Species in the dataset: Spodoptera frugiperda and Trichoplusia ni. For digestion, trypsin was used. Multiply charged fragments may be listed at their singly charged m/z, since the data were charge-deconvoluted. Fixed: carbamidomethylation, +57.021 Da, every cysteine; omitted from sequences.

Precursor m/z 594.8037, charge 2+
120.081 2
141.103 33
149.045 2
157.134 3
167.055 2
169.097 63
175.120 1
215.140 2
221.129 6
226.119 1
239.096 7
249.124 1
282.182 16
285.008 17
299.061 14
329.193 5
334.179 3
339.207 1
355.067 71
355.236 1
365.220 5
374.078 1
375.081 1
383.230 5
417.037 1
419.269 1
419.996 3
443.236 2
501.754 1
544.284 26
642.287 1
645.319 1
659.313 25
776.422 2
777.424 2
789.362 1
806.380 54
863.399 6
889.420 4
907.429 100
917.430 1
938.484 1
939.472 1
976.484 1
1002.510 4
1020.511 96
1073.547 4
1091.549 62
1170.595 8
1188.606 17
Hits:
#1 PALTFDTNGPR [firm]
PTMs: none
Molecular formula: C52H81N15O17
Theoretical neutral mass: 1187.5935 Da
Precursor error: -0.5 ppm
Matched intensity: 78%
Source protein: Structural maintenance of chromosomes protein (LOC113499145, A0A7E5W3U5)
Taxon: Trichoplusia ni
Assigned peaks:
imm(F) 120.08
a2+ 141.10
b2+ 169.10
y1+ 175.12
internal-LT 215.14
internal-TF-CO 221.13
internal-TF 249.12
b3+ 282.18
y3+ 329.19
a4+ 355.24
b4-H2O+ 365.22
b4+ 383.23
y4+ 443.24
y9-H2O++ 501.75
y5+ 544.28
y6-NH3+ 642.29
b6+ 645.32
y6+ 659.31
y7+ 806.38
y8-H2O+ 889.42
y8+ 907.43
b9+ 917.43
y9-H2O+ 1002.51
y9+ 1020.51
y10-H2O+ 1073.55
y10+ 1091.55
parent+ 1188.61